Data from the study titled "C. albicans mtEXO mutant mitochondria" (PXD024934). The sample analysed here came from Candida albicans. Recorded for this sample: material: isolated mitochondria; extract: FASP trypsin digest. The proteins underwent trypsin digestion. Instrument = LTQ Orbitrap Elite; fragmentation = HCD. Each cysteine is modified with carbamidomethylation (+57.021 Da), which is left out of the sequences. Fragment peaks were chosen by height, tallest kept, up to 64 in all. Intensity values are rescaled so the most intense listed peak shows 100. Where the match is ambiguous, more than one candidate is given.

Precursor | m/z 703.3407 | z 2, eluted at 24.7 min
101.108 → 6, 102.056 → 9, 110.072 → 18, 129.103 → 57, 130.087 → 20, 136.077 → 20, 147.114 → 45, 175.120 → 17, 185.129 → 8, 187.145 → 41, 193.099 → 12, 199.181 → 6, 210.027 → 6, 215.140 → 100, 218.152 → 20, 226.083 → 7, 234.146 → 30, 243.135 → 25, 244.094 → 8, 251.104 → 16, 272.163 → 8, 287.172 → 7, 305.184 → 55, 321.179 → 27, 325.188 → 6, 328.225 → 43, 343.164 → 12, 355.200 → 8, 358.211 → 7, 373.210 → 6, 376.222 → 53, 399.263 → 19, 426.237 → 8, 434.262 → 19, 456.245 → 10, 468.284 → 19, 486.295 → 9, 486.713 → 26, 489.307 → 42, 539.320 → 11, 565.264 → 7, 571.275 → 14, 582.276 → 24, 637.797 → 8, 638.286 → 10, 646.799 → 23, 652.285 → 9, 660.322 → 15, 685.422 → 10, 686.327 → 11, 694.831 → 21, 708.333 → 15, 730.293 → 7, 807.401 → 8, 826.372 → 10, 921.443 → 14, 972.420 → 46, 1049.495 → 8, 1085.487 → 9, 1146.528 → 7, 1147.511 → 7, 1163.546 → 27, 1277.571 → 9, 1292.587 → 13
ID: IENQNVHDISSK with a sodium ion in place of a proton (+21.982 Da) (unlocalised)
ID confidence: fairly confident, 90%
Not ruled out: none found
From protein: Presequence protease, mitochondrial (CYM1, Q5A301)
Location: 177-188
Measured neutral mass: 1404.667 Da
Explained peaks: y_1 = 147.114; y_2 = 234.146; y_3 = 321.179; y_4 = 434.262; y_5 = 571.275; y_6 = 708.333; y_7 = 807.401; y_8 = 921.443; y_9 = 1049.495; y_10 = 1163.546; y_10^2 = 582.276; y_11 = 1292.587; y_11^2 = 646.799; b_2 = 243.135; b_8 = 972.420; b_8^2 = 486.713; y_1-H2O = 129.103; y_1-NH3 = 130.087; y_10-NH3 = 1146.528; y_11-H2O^2 = 637.797; y_11-NH3^2 = 638.286; a_2 = 215.140; p-NH3^2 = 694.831; internal-EN-H2O = 226.083; internal-EN = 244.094; internal-D(na)I = 251.104; imm. K = 101.108; imm. E = 102.056; imm. H = 110.072